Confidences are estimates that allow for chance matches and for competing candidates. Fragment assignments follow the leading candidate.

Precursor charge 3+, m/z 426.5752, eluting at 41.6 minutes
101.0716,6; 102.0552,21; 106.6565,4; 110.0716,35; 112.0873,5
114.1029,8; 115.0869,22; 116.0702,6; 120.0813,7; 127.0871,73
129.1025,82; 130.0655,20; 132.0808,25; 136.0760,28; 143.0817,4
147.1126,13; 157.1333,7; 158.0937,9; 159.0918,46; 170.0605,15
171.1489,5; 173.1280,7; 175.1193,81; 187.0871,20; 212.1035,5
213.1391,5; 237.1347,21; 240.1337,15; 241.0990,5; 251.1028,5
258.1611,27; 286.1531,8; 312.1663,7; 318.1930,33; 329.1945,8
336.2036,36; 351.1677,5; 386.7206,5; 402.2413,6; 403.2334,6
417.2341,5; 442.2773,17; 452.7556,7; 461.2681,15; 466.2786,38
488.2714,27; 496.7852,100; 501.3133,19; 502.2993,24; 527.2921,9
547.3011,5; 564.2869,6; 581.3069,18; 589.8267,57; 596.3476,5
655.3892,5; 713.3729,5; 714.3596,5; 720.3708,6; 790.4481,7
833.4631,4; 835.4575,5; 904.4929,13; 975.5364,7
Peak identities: 175.1193: y(1) +R | 466.2786: y(3) +KY | 581.3069: y(4) +D | 461.2681: y(7)^2+ +AIR | 496.7852: y(8)^2+ +A | 589.8267: y(9)^2+ +W | 286.1531: b(2) +VW | 158.0937: y(1)-NH3 | 833.4631: y(6)-NH3 | 417.2341: y(6)-NH3^2+ | 452.7556: y(7)-NH3^2+ | 975.5364: y(8)-NH3 | 488.2714: y(8)-NH3^2+ | 258.1611: a(2) | 329.1945: a(3) | 115.0869: AA-CO internal | 143.0817: AA internal | 112.0873: immonium R-NH3 | 136.0760: immonium Y | 159.0918: immonium W
Matches:
* VWAAIRDKYR (0.99)
Modified residues: none | Calculated mass: 1276.7040 Da | Bond coverage: 6 of 9 | Neutral mass: 1276.704 Da | Stretches of unproven order: A4-R6, K8-Y9

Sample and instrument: The sample was sourced from Homo sapiens. Primary human peripheral blood mononuclear cells were activated inflammatorily, and some were further treated with dexamethasone to study proteome changes caused by inflammation and counter-regulation by the drug. This dataset holds the cytoplasmic protein fractions of stimulated cells from three donors, each measured in several parts with duplicate injections. Recorded for this sample: material: peripheral blood mononuclear cells; treatment: inflammatory stimulation; extract: cytoplasmic protein fraction; method: Q Exactive, shotgun LC-MS/MS. Proteolysis was carried out with trypsin. The data were collected using HCD fragmentation.